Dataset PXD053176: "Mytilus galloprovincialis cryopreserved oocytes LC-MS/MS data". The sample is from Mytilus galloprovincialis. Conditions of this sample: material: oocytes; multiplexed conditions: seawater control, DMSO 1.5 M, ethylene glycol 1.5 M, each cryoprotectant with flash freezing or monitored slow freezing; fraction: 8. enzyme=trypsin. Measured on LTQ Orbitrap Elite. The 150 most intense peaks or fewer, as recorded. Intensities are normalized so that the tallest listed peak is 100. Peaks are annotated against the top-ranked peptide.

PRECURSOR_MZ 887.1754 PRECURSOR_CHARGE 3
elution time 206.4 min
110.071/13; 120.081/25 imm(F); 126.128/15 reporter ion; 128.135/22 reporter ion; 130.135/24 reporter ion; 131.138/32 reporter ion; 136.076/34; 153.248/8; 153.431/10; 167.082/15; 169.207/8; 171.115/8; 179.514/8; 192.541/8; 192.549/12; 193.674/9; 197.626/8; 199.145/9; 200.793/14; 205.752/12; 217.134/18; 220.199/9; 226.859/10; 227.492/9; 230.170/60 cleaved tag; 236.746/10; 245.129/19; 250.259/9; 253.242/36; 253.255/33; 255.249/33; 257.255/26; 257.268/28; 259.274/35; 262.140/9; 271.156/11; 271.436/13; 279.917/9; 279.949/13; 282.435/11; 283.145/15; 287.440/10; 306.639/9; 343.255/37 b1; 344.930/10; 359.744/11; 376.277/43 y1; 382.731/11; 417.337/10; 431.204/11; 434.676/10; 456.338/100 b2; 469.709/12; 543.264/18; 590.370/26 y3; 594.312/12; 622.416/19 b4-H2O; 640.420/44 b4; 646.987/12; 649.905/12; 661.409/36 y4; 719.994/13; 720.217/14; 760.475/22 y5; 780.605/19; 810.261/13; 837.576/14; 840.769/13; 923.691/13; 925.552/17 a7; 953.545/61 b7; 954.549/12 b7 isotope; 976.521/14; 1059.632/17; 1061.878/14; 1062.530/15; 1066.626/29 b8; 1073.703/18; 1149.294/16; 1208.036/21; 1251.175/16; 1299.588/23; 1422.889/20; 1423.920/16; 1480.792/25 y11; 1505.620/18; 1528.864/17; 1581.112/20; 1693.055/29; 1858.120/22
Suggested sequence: (+229.16)-LIPSPSELIPFSNFQVAVDK(+229.16)
Match probability: 99%
Lower-ranked matches: none
Mods: a TMT 6/10/11-plex tag on the N-terminus and a TMT 6/10/11-plex tag on K20
Elemental formula: C119[13C]8H201N25[15N]2O34
Share of listed intensity explained: 38%
Bond coverage: 10 of 19
Protein: Enoyl-[acyl-carrier-protein] reductase, mitochondrial (MGAL_10B024490, A0A8B6ETE7)
Protein positions: 337-356
Organism: Mytilus galloprovincialis